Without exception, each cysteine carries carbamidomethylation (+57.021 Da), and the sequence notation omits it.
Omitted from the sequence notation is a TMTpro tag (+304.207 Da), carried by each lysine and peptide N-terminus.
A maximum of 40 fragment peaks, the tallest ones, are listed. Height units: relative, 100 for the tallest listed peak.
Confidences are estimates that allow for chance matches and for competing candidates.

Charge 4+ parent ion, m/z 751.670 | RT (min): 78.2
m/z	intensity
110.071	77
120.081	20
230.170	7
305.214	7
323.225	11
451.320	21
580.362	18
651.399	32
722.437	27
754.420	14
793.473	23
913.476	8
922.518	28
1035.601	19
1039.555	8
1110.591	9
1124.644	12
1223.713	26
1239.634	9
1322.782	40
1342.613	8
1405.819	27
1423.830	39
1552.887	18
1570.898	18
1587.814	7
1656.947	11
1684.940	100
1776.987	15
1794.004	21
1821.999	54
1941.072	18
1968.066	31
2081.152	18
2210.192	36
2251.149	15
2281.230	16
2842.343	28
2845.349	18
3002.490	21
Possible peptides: {"KEEEVVTFNHFLEAAAEK": "99%"}
PTMs: only the fixed ones
Chemical formula: C118[13C]21H218N26[15N]6O40
Theoretical neutral mass: 3002.6535 Da
Share of listed intensity explained: 68%
Backbone bonds with an ion: 14 of 17
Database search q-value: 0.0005
Residues the ladder does not order: K1-E4
Explained peaks:
110.071	77	immonium H
120.081	20	immonium F
230.170	7	unknown
305.214	7	whole tag
323.225	11	unknown
451.320	21	y1
580.362	18	y2
651.399	32	y3
722.437	27	y4
754.420	14	unknown
793.473	23	y5
913.476	8	unknown
922.518	28	y6
1035.601	19	y7
1039.555	8	unknown
1110.591	9	unknown
1124.644	12	b4
1223.713	26	b5
1239.634	9	unknown
1322.782	40	b6
1342.613	8	unknown
1405.819	27	b7-H2O
1423.830	39	b7
1552.887	18	b8-H2O
1570.898	18	b8
1587.814	7	unknown
1656.947	11	a9
1684.940	100	b9
1776.987	15	unknown
1794.004	21	a10
1821.999	54	b10
1941.072	18	unknown
1968.066	31	unknown
2081.152	18	unknown
2210.192	36	unknown
2251.149	15	unknown
2281.230	16	unknown
2842.343	28	unknown
2845.349	18	unknown
3002.490	21	unknown

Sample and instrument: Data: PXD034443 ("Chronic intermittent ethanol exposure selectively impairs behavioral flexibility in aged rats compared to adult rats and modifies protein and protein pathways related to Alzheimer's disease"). The sample was taken from Rattus norvegicus. Recorded for this sample: material: hippocampus; time: aged (70 weeks old at start); tmt mix: ethanol gavage and water gavage rats; fraction: 2. The proteins underwent trypsin digestion. The experiment used Q Exactive HF as its mass spectrometer.